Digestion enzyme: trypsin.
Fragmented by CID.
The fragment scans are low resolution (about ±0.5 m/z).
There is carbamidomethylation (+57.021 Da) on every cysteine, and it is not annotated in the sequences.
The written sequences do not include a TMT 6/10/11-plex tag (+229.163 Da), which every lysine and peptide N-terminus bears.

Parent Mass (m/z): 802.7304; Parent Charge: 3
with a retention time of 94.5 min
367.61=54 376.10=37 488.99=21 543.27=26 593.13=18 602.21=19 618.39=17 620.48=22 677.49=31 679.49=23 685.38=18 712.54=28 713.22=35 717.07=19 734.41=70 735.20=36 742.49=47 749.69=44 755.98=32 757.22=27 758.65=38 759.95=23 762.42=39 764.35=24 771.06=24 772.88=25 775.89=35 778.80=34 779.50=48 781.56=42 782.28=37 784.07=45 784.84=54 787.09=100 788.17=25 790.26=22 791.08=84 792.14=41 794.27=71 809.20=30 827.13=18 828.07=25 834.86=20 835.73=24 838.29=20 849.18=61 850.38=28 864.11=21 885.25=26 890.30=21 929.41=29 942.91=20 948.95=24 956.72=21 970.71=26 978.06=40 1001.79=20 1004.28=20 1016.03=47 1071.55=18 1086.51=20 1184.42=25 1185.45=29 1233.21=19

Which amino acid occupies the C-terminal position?
Lysine, symbol K.

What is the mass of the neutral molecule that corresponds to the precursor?
In daltons, 2405.169, from (m/z − 1.00728) × 3.

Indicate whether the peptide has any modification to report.
No.

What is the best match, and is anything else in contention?
- SSELYFEVDEEDPNFK (firm)

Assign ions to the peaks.
y4++: 367.61
y1: 376.10
b8++: 593.13
y4: 734.41
b11++: 779.50
b5: 809.20
y5: 849.18
y5 M+1: 850.38
b13++: 885.25
y14++: 1001.79
b15++: 1016.03
b8: 1184.42